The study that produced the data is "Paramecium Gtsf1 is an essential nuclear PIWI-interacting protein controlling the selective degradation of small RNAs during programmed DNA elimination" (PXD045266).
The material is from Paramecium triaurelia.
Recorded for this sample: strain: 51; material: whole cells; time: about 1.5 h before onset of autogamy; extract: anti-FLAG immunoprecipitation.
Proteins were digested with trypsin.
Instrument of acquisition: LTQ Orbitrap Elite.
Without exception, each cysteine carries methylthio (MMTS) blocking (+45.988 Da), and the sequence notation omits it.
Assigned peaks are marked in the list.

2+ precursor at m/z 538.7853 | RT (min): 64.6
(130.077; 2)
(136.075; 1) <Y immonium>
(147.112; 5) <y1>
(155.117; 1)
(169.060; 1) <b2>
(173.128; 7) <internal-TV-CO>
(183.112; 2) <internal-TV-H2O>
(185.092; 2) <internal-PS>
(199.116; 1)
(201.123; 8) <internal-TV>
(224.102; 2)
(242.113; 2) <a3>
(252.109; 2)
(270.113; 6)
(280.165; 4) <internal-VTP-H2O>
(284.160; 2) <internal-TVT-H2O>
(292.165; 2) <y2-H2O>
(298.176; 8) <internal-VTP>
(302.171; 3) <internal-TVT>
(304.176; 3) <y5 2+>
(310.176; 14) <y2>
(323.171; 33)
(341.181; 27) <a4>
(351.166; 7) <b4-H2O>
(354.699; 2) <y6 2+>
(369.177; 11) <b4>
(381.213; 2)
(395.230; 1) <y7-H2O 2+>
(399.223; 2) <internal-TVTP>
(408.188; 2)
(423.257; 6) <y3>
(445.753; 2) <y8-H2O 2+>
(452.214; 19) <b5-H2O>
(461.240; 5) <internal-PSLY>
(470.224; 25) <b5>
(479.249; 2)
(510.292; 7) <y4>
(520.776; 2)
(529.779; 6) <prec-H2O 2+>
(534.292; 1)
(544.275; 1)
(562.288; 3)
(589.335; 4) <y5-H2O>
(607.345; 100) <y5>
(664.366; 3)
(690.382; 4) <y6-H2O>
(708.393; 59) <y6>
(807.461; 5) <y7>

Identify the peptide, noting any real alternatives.
[Gln->pyro-Glu]-QGTVTPSLYK
Chance of being right: 0.99

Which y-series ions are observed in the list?
y1, y2, y3, y4, y5, y6 and y7.

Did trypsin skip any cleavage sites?
None were missed.

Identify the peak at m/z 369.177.
The signal at m/z 369.177 is annotated b4: the first 4 residues (QGTV), charge 1+.